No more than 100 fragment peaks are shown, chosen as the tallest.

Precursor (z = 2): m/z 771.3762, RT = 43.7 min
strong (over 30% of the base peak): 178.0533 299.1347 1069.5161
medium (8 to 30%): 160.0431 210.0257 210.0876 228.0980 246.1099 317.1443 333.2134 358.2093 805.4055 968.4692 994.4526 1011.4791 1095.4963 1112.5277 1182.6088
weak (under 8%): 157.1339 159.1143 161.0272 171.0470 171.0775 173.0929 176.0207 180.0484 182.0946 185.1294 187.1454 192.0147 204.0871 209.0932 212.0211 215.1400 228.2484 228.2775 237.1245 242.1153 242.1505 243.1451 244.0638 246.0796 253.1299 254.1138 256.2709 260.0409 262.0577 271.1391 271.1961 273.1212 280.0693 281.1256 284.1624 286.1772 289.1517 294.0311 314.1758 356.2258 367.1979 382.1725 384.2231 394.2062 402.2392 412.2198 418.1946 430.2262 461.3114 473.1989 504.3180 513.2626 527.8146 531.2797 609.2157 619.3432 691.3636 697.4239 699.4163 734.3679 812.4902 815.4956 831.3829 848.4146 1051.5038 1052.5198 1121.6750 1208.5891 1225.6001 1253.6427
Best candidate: GSTALTYNDDK[Carbamyl]SVK (confidence 0.80); else GSTALTYNDDKSVK[Carbamyl] (confidence 0.10)
Peak labels (top candidate): 228.0980 = b3-H2O, 246.1099 = b3, 286.1772 = int TAL, 289.1517 = a4, 299.1347 = b4-H2O, 317.1443 = b4, 333.2134 = y3, 358.2093 = int K[Carbamyl]SV, 402.2392 = a5, 412.2198 = b5-H2O, 430.2262 = b5, 504.3180 = y4, 513.2626 = b6-H2O, 531.2797 = b6, 619.3432 = y5, 734.3679 = y6, 831.3829 = y7-NH3, 848.4146 = y7, 994.4526 = y8-NH3, 1011.4791 = y8, 1095.4963 = y9-NH3, 1112.5277 = y9, 1208.5891 = y10-NH3, 1225.6001 = y10

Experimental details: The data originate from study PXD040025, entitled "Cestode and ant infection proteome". The analysed material came from Temnothorax nylanderi. Digestion of the proteins employed trypsin. MS2 spectra: HCD, acquired on Q Exactive HF.